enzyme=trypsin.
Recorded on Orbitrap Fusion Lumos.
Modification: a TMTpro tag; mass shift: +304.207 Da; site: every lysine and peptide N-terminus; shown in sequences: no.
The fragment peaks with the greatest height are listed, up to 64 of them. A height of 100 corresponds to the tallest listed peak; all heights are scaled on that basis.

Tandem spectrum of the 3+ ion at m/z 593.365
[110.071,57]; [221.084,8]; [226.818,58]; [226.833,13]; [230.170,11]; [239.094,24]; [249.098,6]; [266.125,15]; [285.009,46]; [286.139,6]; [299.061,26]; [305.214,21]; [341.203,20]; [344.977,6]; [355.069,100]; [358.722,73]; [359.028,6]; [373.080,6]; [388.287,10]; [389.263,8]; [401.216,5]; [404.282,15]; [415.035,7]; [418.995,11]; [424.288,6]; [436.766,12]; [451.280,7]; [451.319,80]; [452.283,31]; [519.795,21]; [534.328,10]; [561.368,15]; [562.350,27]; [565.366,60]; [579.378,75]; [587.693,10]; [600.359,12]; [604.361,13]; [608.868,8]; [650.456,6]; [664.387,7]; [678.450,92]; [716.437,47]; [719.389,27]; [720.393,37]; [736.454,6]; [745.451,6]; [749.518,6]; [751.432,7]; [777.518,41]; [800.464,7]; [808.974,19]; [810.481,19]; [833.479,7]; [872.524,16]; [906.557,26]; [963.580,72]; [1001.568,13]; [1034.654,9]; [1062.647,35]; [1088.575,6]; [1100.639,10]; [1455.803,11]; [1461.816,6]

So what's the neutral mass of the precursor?
Neutral mass: 1777.073 Da; formula: (m/z − 1.00728) × 3.

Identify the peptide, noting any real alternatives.
- FLLVEGVHQK (99%)

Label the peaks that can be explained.
b3 = 678.450; y1 = 451.319; y2 = 579.378; y3(2+) = 358.722; b6 = 963.580; b2 = 565.366; immonium H = 110.071; y3 = 716.437; b4 = 777.518; b7 = 1062.647; b1 = 452.283; y2-NH3 = 562.350; b5 = 906.557; intact tag = 305.214; y5 = 872.524; y2-H2O = 561.368; internal-HQ = 266.125; y6 = 1001.568; y5(2+) = 436.766; b8(2+) = 600.359; parent-NH3(3+) = 587.693; y7 = 1100.639; a7 = 1034.654; b9(2+) = 664.387; a1 = 424.288; a4 = 749.518; internal-VEG = 286.139; a3 = 650.456

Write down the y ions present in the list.
y1, y2, y3, y5, y6 and y7.

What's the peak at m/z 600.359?
The ion observed at m/z 600.359 is b8(2+). It represents the first 8 residues (FLLVEGVH), charge 2+.

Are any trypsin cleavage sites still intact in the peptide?
The peptide contains none.